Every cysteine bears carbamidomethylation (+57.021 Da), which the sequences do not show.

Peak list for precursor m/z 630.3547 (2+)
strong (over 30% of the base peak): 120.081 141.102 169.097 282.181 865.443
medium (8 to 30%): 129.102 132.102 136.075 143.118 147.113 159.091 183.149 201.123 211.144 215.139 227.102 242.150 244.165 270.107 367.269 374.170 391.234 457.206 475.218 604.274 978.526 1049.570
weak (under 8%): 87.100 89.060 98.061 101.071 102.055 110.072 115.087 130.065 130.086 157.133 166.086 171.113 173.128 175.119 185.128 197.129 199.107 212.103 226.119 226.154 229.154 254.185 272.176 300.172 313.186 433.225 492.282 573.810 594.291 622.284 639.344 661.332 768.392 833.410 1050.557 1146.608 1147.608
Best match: IPALPEFTFPK, very strong
Matched intensity: 48% | Backbone bonds with an ion: 10 of 10 | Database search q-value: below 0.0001 | Protein: Apolipoprotein Bb, tandem duplicate 1 isoform X1 (apobb.1, A0A8M2B7H0) | Residues whose order the peaks leave open: none
Peak identities: 147.113 y(1), 244.165 y(2), 391.234 y(3), 492.282 y(4), 639.344 y(5), 768.392 y(6), 865.443 y(7), 433.225 y(7)^2+, 978.526 y(8), 1049.570 y(9), 1146.608 y(10), 573.810 y(10)^2+, 211.144 b(2), 282.181 b(3), 129.102 y(1)-H2O, 130.086 y(1)-NH3, 226.154 y(2)-H2O, 183.149 a(2), 254.185 a(3), 374.170 int PEF, 475.218 int PEFT, 622.284 int PEFTF, 102.055 immonium E, 120.081 immonium F, 1147.608 y(10) isotope

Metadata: The sample derives from Danio rerio. Sample conditions: material: whole larvae; time: 6 days post fertilization. Digest: trypsin. What were the spectra measured on? Q Exactive.